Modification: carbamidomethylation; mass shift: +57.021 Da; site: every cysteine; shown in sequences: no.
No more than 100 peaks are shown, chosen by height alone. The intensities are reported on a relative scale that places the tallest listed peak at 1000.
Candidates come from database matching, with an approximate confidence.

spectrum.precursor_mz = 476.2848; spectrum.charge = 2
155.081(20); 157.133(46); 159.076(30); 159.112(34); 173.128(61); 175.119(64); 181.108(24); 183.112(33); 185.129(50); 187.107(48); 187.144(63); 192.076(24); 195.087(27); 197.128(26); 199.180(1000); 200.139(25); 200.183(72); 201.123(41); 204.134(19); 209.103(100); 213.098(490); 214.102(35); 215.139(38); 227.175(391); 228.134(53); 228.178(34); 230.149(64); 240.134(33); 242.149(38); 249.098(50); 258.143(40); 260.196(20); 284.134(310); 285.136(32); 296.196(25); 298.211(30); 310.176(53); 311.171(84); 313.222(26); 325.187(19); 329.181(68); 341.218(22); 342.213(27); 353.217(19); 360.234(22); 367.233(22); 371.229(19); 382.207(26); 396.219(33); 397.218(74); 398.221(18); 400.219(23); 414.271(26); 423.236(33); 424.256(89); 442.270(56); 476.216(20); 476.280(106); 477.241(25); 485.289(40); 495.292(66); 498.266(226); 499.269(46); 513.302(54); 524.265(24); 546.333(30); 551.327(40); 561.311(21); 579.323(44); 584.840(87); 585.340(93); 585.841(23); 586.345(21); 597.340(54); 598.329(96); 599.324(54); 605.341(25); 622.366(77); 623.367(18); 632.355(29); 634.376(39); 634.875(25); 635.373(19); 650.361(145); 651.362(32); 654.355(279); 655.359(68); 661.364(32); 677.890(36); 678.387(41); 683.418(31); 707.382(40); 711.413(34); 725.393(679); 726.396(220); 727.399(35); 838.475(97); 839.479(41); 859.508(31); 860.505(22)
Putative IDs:
#1 LLAGVTIAHG: high
Modified residues: none
Mass error: +0.1 ppm
Backbone bonds with an ion: 7 of 9
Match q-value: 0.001
Neutral mass: 950.555 Da
Specificity: one end was not made by the enzyme
Residues the ladder does not order: G4-V5, H9-G10
Matched peaks: y2 213.098; y3 284.134; y4 397.218; y5 498.266; y7 654.355; y8 725.393; y9 838.475; b2 227.175; b3 298.211; y2-H2O 195.087; y6-H2O 579.323; y8-H2O 707.382; a2 199.180; parent^2 476.280; internal LA-CO 157.133; internal VT-CO 173.128; internal AH-CO 181.108; internal VT-H2O 183.112; internal LA 185.129; internal TI-CO 187.144; internal TI-H2O 197.128; internal VT 201.123; internal AH 209.103; internal TI 215.139; internal AGV 228.134; internal GVT-H2O 240.134; internal LAG 242.149; internal GVT 258.143; internal AGVT 329.181; internal LAGV 341.218; internal GVTI 371.229; internal TIAH 423.236; a2 M+1 200.183; y2 M+1 214.102; b2 M+1 228.178; y3 M+1 285.136; y4 M+1 398.221; y5 M+1 499.269; y7 M+1 655.359; y8 M+1 726.396; y8 M+2 727.399; y9 M+1 839.479

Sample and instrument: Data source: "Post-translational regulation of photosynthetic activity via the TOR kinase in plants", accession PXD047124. This one is from Nicotiana benthamiana. Experimental condition: material: leaf; treatment: vehicle (DMSO). Digestion protease: trypsin. Spectra were recorded on Q Exactive using HCD fragmentation.